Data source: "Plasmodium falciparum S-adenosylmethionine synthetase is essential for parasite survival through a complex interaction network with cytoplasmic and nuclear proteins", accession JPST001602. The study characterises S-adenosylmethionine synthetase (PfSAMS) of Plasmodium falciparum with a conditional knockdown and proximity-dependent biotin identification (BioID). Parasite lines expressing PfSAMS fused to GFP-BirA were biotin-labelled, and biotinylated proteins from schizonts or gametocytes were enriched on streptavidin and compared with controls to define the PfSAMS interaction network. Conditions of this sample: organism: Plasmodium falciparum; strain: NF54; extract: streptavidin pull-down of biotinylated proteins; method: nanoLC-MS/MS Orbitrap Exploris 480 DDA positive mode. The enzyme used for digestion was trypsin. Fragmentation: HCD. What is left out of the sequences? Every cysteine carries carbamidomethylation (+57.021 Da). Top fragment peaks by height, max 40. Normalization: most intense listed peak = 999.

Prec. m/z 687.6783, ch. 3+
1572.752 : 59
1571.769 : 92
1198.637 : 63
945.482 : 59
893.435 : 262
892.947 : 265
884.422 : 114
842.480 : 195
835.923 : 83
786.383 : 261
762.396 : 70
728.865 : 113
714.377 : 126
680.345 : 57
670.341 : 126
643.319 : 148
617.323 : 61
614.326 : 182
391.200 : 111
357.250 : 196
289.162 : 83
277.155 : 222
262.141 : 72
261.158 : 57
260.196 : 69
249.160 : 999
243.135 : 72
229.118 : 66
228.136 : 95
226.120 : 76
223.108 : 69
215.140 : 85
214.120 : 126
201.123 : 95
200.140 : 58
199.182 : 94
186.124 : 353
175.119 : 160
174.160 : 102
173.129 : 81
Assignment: YINVDEEENIKNNEPLK (confidence 99%)
Formula: C89H141N23O33; Precursor error: +3.3 ppm; Share of listed intensity explained: 62%; Observed mass: 2060.013 Da; Stretches of unproven order: Y1-I2, E8-I10, N12-E14, L16-K17
Assigned peaks:
- 249.16: a2+
- 186.12: int. NV-CO
- 892.95: y15++
- 786.38: y13++
- 277.16: b2+
- 357.25: y3+
- 842.48: y7+
- 714.38: y6+
- 214.12: int. NV
- 884.42: y15-NH3++
- 728.87: y12++
- 391.20: b3+
- 228.14: int. IN
- 1571.77: y13+
- 835.92: y14++
- 260.20: y2+
- 1198.64: y10+
- 200.14: int. IN-CO